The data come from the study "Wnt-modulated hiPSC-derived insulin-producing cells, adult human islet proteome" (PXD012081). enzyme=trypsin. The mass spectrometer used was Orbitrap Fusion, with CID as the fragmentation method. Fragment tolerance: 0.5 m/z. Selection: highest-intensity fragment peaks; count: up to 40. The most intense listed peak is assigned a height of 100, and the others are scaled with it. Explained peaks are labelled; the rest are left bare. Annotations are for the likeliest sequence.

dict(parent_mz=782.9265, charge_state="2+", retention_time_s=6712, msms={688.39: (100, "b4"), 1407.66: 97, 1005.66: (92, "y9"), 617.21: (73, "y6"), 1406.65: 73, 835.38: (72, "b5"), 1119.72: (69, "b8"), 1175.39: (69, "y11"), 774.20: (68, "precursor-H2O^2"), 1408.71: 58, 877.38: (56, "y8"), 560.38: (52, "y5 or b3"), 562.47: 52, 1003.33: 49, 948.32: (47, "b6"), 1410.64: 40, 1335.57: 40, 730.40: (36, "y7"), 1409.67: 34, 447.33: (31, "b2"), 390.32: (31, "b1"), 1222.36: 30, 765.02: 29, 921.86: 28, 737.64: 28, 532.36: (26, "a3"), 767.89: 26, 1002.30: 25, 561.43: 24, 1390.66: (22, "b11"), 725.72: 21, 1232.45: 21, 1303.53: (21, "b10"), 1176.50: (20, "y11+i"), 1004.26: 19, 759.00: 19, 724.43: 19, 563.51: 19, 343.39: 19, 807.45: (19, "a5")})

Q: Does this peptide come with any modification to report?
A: Yes, a TMT 6/10/11-plex tag on the N-terminus and carbamidomethylation on C1.

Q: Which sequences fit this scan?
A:
1. [TMT6plex]-C[Carbamidomethyl]GLQFLGNIASR | 99%

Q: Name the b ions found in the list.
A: b1, b2, b4, b5, b6, b8, b10 and b11.